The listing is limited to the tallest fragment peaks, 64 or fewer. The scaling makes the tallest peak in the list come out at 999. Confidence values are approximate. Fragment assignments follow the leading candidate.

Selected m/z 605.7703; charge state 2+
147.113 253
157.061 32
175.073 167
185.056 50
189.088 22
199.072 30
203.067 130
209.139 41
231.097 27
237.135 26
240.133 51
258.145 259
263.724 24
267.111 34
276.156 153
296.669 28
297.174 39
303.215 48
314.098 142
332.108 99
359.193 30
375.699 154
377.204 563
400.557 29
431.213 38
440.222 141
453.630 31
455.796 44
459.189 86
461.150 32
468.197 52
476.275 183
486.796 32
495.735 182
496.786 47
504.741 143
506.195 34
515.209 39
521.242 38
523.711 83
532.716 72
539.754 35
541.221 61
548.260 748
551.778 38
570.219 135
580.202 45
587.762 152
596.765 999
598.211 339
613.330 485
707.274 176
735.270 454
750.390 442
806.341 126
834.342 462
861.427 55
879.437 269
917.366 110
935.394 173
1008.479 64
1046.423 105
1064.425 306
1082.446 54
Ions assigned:
prec-H2O 2+: 596.765
y(9) 2+: 548.260
y(3): 377.204
y(5): 613.330
b(7): 834.342
b(6): 735.270
y(6): 750.390
b(5): 598.211
b(9): 1064.425
y(7): 879.437
y(2)-H2O: 258.145
y(1): 147.113
y(4): 476.275
y(8)-H2O 2+: 495.735
a(6): 707.274
b(8): 935.394
a(2): 175.073
y(6) 2+: 375.699
y(2): 276.156
y(8) 2+: 504.741
b(3)-H2O: 314.098
y(7) 2+: 440.222
a(5): 570.219
b(2): 203.067
a(7): 806.341
b(8)-H2O: 917.366
b(9)-H2O: 1046.423
b(3): 332.108
b(8)-H2O 2+: 459.189
b(9)-H2O 2+: 523.711
b(9) 2+: 532.716
y(8): 1008.479
y(7)-H2O: 861.427
b(8) 2+: 468.197
b(2)-H2O: 185.056
b(5)-H2O: 580.202
internal HV-CO: 209.139
y(7)-H2O 2+: 431.213
y(9)-NH3 2+: 539.754
internal EH: 267.111
b(4): 461.150
y(3)-H2O: 359.193
internal TE: 231.097
internal HV: 237.135
Top candidate: DSEEHHVTEK, probability 99%
Formula: C49H75N15O21
Error: -0.1 ppm
Matched intensity: 91%
Backbone bonds with an ion: 9 of 9

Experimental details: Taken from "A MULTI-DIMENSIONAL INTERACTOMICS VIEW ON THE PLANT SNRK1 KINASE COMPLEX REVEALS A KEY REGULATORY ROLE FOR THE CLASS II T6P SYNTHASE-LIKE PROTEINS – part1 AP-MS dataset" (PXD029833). Organism(s): Arabidopsis thaliana. The protein sample was treated with trypsin for digestion.